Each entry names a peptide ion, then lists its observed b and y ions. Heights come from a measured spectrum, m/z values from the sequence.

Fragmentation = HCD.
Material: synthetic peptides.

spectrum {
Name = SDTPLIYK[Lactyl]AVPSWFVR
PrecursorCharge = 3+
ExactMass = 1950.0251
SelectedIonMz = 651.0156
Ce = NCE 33
(175.1190, 18.5) <y1>
(203.0663, 8.7) <b2>
(304.1139, 5.5) <b3>
(396.2136, 10.6) <y6++>
(421.2558, 2.7) <y3>
(514.2507, 3.7) <b5>
(607.3351, 6.8) <y4>
(627.3348, 3.2) <b6>
(694.3671, 11.1) <y5>
(790.3981, 2.4) <b7>
(791.4199, 100.0) <y6>
(890.4883, 8.4) <y7>
(961.5254, 16.5) <y8>
(990.5142, 2.4) <b8>
(1061.5514, 3.5) <b9>
(1161.6415, 4.6) <y9>
(1324.7048, 2.5) <y10>
(1437.7889, 2.3) <y11>
}

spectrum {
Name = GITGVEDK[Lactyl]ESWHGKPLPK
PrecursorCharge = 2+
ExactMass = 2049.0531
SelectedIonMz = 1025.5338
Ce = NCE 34
(147.1128, 18.5) <y1>
(171.1128, 19.4) <b2>
(244.1656, 100.0) <y2>
(272.1605, 12.2) <b3>
(329.1819, 17.1) <b4>
(428.2504, 11.5) <b5>
(454.3024, 34.8) <y4>
(639.4188, 17.7) <y6>
(776.4777, 12.9) <y7>
(1049.5891, 11.7) <y9>
(1178.6317, 9.3) <y10>
}

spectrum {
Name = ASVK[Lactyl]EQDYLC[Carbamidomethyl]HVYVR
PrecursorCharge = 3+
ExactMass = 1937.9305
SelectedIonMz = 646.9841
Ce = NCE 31
(175.1190, 100.0) <y1>
(258.1448, 2.8) <b3>
(274.1874, 3.7) <y2>
(337.1927, 4.8) <y5++>
(358.1847, 0.9) <b6++>
(415.6982, 0.4) <b7++>
(437.2507, 16.8) <y3>
(458.2609, 5.8) <b4>
(536.3191, 9.5) <y4>
(553.7719, 0.9) <b9++>
(587.3035, 3.9) <b5>
(673.3780, 12.6) <y5>
(751.8508, 0.9) <b12++>
(841.4037, 0.2) <y12++>
(882.9167, 0.6) <b14++>
(890.9380, 0.3) <y13++>
(993.4524, 0.2) <b8>
(1106.5364, 0.2) <b9>
}

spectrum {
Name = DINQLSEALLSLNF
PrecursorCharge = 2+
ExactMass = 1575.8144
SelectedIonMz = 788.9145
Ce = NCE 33
(166.0863, 36.7) <y1>
(229.1183, 50.1) <b2>
(280.1292, 100.0) <y2>
(343.1612, 29.9) <b3>
(393.2133, 12.2) <y3>
(471.2198, 58.0) <b4>
(480.2453, 10.4) <y4>
(584.3038, 46.7) <b5>
(800.3785, 7.7) <b7>
(871.4156, 57.3) <b8>
(984.4996, 23.9) <b9>
}

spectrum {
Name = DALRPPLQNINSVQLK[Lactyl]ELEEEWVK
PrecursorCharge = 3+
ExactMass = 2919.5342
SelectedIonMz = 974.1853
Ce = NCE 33
(147.1128, 32.6) <y1>
(187.0713, 9.0) <b2>
(246.1812, 21.6) <y2>
(277.1583, 2.8) <b5++>
(300.1554, 8.4) <b3>
(432.2605, 30.2) <y3>
(446.2560, 13.5) <b8++>
(456.2565, 100.0) <b4>
(503.2774, 36.6) <b9++>
(553.3093, 5.2) <b5>
(559.8195, 30.2) <b10++>
(561.3031, 36.0) <y4>
(616.8409, 4.3) <b11++>
(660.3569, 24.8) <b12++>
(690.3457, 30.2) <y5>
(709.8912, 5.4) <b13++>
(763.4461, 30.2) <b7>
(773.9205, 7.1) <b14++>
(819.3883, 39.1) <y6>
(830.4625, 8.4) <b15++>
(891.5047, 47.5) <b8>
(930.5205, 6.8) <b16++>
(932.4724, 42.4) <y7>
(1005.5476, 71.4) <b9>
(1061.5150, 59.7) <y8>
(1118.6317, 42.6) <b10>
(1232.6746, 24.1) <b11>
(1261.6311, 49.7) <y9>
(1319.7067, 17.8) <b12>
(1374.7151, 33.4) <y10>
(1418.7750, 28.6) <b13>
(1502.7737, 25.1) <y11>
(1546.8336, 14.8) <b14>
(1601.8422, 4.7) <y12>
(1659.9177, 10.4) <b15>
(1802.9171, 4.4) <y14>
}

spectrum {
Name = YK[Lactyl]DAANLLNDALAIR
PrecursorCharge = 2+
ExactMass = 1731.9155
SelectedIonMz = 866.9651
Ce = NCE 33
(175.1190, 21.6) <y1>
(288.2030, 9.0) <y2>
(359.2401, 16.3) <y3>
(364.1867, 34.1) <b2>
(472.3242, 9.0) <y4>
(479.2137, 44.6) <b3>
(543.3613, 41.5) <y5>
(550.2507, 11.1) <b4>
(621.2878, 5.7) <b5>
(658.3882, 12.2) <y6>
(735.3308, 3.3) <b6>
(772.4312, 42.8) <y7>
(848.4149, 5.9) <b7>
(885.5153, 73.3) <y8>
(961.4989, 1.2) <b8>
(998.5993, 38.3) <y9>
(1112.6422, 68.2) <y10>
(1183.6793, 53.4) <y11>
(1254.7164, 39.7) <y12>
(1369.7434, 100.0) <y13>
(1569.8595, 1.9) <y14>
}

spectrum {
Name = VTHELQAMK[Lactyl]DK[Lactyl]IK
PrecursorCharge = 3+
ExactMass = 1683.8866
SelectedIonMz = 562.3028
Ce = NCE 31
(147.1128, 78.5) <y1>
(201.1234, 68.8) <b2>
(234.1161, 0.5) <b4++>
(260.1969, 19.3) <y2>
(288.1736, 1.7) <y4++>
(338.1823, 15.5) <b3>
(354.6874, 10.6) <b6++>
(388.2316, 16.9) <y5++>
(390.2060, 1.6) <b7++>
(453.7519, 12.8) <y6++>
(460.3130, 24.2) <y3>
(467.2249, 20.1) <b4>
(489.2704, 2.3) <y7++>
(575.3399, 71.4) <y4>
(580.3090, 30.5) <b5>
(674.3630, 0.5) <y10++>
(708.3675, 22.7) <b6>
(742.8925, 1.8) <y11++>
(775.4560, 100.0) <y5>
(779.4046, 38.3) <b7>
(793.4163, 5.8) <y12++>
(906.4965, 38.6) <y6>
(910.4451, 11.5) <b8>
(977.5336, 22.8) <y7>
(1105.5922, 0.6) <y8>
(1225.5881, 5.1) <b10>
(1347.7189, 2.1) <y10>
}